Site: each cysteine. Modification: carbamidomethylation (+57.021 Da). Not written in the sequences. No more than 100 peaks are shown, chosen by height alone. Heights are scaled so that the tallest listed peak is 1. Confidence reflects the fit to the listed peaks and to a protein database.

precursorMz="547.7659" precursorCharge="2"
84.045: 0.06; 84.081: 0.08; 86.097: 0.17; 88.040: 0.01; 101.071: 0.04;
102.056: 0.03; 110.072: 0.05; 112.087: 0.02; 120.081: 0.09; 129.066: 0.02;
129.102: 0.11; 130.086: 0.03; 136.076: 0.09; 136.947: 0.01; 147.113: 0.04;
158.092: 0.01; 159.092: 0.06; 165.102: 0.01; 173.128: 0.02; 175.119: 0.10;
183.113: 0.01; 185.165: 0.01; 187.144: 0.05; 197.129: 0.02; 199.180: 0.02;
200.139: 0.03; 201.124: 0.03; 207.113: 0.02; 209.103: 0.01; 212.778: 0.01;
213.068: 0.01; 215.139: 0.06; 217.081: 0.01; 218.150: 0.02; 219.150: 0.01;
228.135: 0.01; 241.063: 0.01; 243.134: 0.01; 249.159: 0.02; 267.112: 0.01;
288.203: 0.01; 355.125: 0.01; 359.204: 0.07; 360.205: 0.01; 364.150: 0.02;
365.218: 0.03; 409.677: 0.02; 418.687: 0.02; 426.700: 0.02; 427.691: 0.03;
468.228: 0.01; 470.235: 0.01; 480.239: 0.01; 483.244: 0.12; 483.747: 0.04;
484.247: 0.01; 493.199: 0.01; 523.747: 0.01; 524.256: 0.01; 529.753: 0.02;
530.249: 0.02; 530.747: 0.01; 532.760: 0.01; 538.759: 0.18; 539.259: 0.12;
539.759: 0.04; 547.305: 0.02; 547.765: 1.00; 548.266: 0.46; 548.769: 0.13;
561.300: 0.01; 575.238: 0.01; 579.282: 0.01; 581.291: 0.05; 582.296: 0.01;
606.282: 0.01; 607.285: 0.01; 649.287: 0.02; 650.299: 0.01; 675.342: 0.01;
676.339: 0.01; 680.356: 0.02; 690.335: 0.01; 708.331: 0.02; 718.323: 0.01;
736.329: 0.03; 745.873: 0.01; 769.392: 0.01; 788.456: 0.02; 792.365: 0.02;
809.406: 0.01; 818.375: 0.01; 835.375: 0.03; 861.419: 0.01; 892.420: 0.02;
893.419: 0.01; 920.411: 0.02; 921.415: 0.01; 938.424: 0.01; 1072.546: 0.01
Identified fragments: y1 +R (175.119) | y3 +PS (359.204) | y7^2+ (426.700) | y8^2+ +I (483.244) | b2 +EI (243.134) | b6 (736.329) | b8 +PS (920.411) | y1-NH3 (158.092) | y4-NH3 (493.199) | y6-NH3 (649.287) | y7-NH3 (835.375) | b4-H2O (468.228) | b6-H2O (718.323) | a1 (102.056) | a2 (215.139) | a6 (708.331) | a8 (892.420) | precursor-H2O^2+ (538.759) | precursor^2+ (547.765) | imm. E-H2O (84.045) | imm. L/I (86.097) | imm. R-NH3 (112.087) | imm. W (159.092) | y3 isotope (360.205) | y8^2+ isotope (483.747) | y8^2+ 2nd isotope (484.247) | precursor-H2O^2+ isotope (539.259) | precursor-H2O^2+ 2nd isotope (539.759) | precursor^2+ isotope (548.266) | precursor^2+ 2nd isotope (548.769) | a8 isotope (893.419) | b8 isotope (921.415)
Peptide matches:
1) EIWGVEPSR + a sodium ion in place of a proton (+21.982 Da) (site open) [probable, 85%]
2) something unlisted [outside chance, 15%]

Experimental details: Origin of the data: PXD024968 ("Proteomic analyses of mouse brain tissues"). The specimen is from Mus musculus. Proteins were proteolysed with trypsin. The instrument in this experiment was Q Exactive HF; ions were fragmented by HCD.